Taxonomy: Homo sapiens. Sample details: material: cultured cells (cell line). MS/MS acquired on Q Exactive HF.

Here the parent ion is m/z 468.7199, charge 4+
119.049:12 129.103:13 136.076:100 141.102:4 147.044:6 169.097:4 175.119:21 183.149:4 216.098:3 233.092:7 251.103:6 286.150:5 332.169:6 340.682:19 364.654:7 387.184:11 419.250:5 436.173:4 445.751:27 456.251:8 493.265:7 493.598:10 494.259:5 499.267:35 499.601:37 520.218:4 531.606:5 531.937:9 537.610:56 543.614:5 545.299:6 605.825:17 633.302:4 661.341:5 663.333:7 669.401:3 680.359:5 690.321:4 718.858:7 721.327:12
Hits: no reliable match